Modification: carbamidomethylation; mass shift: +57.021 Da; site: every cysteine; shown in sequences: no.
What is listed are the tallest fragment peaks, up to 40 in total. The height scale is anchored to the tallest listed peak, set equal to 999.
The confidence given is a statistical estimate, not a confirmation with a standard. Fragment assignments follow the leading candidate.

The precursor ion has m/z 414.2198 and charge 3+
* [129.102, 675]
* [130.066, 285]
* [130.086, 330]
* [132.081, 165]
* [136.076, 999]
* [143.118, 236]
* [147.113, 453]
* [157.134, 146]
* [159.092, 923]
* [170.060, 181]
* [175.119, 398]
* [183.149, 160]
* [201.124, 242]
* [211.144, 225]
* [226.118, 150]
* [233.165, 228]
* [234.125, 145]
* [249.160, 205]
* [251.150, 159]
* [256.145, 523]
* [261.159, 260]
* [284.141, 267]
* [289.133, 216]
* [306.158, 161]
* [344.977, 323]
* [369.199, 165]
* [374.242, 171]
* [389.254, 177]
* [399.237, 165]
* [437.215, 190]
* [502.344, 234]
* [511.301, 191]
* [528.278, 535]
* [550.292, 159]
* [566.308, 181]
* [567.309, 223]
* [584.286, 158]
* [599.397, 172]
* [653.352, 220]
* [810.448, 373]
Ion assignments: 129.10 y1-H2O; 130.09 y1-NH3; 147.11 y1; 159.09 W immonium; 256.15 a2; 261.16 y2; 284.14 b2; 374.24 y3; 437.22 internal GLEH; 511.30 y4; 810.45 y7
What it could be:
1. PWFGLEHINK	0.99
Modifications: none
Calculated monoisotopic mass: 1239.6400 Da
Explained intensity: 38%
Bond coverage: 6 of 9
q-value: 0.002
Residues the ladder does not order: P1-W2, G4-E6

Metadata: Origin (species): Bombyx mori. Conditions of this sample: material: whole animal; time: egg, freshly laid (white); stage: egg. Enzyme: trypsin. Instrument: Orbitrap Exploris 480; fragmentation: HCD.